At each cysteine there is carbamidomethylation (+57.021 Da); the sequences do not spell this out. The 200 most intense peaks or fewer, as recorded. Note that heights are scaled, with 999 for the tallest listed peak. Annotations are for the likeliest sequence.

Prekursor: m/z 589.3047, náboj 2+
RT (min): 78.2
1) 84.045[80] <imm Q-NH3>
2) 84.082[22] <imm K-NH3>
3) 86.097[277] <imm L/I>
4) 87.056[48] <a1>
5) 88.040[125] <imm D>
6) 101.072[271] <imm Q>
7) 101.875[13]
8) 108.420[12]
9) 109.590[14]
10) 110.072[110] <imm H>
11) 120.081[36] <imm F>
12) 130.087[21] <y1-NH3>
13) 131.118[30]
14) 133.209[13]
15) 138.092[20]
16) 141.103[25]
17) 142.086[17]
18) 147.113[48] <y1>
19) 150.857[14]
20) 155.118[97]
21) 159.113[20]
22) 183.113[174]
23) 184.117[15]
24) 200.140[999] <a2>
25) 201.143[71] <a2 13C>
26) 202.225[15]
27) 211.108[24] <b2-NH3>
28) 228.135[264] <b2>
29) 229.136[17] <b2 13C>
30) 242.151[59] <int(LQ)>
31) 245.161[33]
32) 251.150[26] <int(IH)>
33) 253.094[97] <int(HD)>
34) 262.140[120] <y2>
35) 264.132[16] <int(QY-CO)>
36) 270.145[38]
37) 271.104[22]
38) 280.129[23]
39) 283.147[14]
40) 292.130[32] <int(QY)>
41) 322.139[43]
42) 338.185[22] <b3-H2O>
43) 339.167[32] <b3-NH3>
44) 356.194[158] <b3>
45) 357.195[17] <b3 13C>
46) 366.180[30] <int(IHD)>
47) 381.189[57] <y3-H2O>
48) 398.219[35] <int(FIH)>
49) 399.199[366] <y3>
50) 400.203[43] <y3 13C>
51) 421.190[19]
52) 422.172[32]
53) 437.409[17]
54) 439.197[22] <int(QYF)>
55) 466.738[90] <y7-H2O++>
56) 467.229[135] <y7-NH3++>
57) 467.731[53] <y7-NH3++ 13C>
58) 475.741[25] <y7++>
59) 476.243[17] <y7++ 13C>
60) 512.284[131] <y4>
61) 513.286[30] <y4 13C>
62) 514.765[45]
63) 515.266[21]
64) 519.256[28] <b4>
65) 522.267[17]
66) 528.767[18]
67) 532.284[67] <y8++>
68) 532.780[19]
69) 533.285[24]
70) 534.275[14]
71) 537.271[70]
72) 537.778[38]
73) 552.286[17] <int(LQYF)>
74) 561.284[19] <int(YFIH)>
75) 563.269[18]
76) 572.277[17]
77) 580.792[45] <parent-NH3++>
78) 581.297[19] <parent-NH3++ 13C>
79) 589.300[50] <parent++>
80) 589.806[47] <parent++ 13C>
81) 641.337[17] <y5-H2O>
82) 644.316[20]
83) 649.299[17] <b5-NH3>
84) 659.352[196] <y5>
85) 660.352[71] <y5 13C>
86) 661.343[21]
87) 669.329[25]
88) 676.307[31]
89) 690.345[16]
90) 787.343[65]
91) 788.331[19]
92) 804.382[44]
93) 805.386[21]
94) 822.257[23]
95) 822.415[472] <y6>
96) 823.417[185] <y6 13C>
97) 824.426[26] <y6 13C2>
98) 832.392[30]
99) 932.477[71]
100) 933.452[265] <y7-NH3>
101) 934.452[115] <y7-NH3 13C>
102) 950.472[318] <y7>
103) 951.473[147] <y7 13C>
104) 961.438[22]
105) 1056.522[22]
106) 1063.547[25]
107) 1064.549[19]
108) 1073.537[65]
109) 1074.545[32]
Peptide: NLQYFIHDK
Probability correct: 99%
Modified residues: none
Formula: C55H80N14O15
Theoretical neutral mass: 1176.5928 Da
Error: +1.8 ppm
Share of listed intensity explained: 79%
Bonds covered: 8 of 8
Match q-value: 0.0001
Protein's organism: Saccharomyces cerevisiae
Residues whose order the peaks leave open: none

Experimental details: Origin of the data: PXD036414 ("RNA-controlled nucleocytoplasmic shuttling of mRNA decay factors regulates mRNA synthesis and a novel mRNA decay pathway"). Sample source (organism): Saccharomyces cerevisiae. Sample details: treatment: anti-FLAG pull-down (bait Xrn1-FLAG); extract: SDS-PAGE in-gel tryptic digest. The protein sample was treated with trypsin for digestion. Acquisition details: instrument Q Exactive, fragmentation HCD.